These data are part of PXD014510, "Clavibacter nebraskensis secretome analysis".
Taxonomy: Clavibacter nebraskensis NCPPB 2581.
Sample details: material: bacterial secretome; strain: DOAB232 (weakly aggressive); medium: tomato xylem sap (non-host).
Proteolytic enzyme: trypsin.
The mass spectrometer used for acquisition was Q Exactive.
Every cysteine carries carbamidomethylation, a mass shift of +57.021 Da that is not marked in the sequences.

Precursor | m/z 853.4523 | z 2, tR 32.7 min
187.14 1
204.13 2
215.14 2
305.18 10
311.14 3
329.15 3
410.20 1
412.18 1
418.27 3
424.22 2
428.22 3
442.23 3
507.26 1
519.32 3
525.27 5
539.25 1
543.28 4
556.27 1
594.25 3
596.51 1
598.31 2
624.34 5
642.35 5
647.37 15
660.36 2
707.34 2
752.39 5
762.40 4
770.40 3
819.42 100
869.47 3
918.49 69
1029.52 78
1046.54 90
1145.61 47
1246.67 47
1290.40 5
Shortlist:
1) LTSGTTVQVGDQTITGK, 0.99
PTMs: none
Explained intensity: 92%
Cleavages seen: 12 of 16
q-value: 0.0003
Organism: Clavibacter nebraskensis
Observed mass: 1704.890 Da
Fragment ions: 819.42 is y8; 1046.54 is y10; 1029.52 is y10-NH3; 918.49 is y9; 1145.61 is y11; 1246.67 is y12; 647.37 is y6; 305.18 is y3; 642.35 is b7-H2O; 543.28 is b6-H2O; 762.40 is y7; 869.47 is b9-H2O; 442.23 is b5-H2O; 519.32 is y5; 418.27 is y4; 770.40 is b8-H2O; 660.36 is b7; 204.13 is y2; 215.14 is b2; 187.14 is a2